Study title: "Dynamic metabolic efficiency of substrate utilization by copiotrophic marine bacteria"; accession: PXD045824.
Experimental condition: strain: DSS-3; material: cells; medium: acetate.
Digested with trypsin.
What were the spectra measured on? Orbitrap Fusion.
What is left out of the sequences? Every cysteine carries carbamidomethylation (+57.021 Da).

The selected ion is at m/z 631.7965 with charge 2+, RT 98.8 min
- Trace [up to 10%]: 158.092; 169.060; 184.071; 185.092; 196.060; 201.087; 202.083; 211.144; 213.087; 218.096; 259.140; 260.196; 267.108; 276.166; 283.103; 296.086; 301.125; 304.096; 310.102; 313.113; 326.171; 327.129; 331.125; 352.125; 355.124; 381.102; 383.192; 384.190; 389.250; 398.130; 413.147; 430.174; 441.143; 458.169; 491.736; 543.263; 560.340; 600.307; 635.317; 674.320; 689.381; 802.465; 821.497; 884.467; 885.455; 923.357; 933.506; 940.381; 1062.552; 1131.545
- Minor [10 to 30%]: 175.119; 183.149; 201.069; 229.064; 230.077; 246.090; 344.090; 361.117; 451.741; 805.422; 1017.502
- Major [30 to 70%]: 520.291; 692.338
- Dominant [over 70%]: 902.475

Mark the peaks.
902.475 y8 | 692.338 y6 | 520.291 y4 | 805.422 y7 | 361.117 b3 | 1017.502 y9 | 246.090 b2 | 451.741 y8^2+ | 183.149 int. PI-28 | 344.090 b3-17 | 230.077 int. ND | 229.064 b2-17 | 175.119 y1 | 635.317 y5 | 1131.545 y10 | 441.143 b4-17 | 213.087 int. DP | 276.166 y2 | 202.083 int. ND-28 | 383.192 int. DPIG | 211.144 int. PI | 389.250 y3 | 430.174 a4 | 885.455 y8-17 | 185.092 int. DP-28 | 884.467 y8-18 | 259.140 y2-17 | 218.096 a2 | 304.096 int. GDM | 158.092 y1-17 | 458.169 b4 | 327.129 int. NDP | 326.171 int. DPI

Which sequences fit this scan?
#1 MNDPIGDMLTR, almost certain, 99%
Looks chimeric with: EGNDLYHEMIESNVIK (3+), giving 260.196 y2 | 560.340 y5 | 689.381 y6 | 802.465 y7 | 933.506 y8 | 1062.552 y9